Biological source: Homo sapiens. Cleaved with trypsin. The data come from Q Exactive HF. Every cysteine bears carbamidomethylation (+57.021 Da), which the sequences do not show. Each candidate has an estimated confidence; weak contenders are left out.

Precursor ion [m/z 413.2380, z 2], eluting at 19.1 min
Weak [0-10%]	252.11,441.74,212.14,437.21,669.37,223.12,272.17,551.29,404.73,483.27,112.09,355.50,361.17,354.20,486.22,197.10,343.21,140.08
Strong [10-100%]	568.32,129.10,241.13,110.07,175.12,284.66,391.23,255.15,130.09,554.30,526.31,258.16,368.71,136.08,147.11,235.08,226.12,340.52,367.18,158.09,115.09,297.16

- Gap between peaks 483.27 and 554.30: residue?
  The interval measures 71.03 and matches alanine (A), residue mass 71.04.

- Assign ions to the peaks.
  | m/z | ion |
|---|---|
| 112.09 | immonium R-NH3 |
| 158.09 | y1-NH3 |
| 175.12 | y1 |
| 226.12 | internal PQ |
| 241.13 | b2-NH3 |
| 255.15 | y2-NH3 |
| 258.16 | b2 |
| 272.17 | y2 |
| 284.66 | y5(2+) |
| 297.16 | internal PQA |
| 343.21 | y3 |
| 354.20 | y6-NH3(2+) |
| 404.73 | precursor-NH3(2+) |
| 483.27 | b4 |
| 526.31 | a5 |
| 554.30 | b5 |
| 568.32 | y5 |

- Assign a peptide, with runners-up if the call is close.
  TRPQAPR (very high)

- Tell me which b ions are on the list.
  b2, b4 and b5.

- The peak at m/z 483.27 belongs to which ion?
  m/z 483.27 corresponds to b4, i.e. the first 4 residues (TRPQ), charge 1+.

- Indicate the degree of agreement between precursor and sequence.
  The calculated m/z is 413.2381, so the error is -0.3 ppm.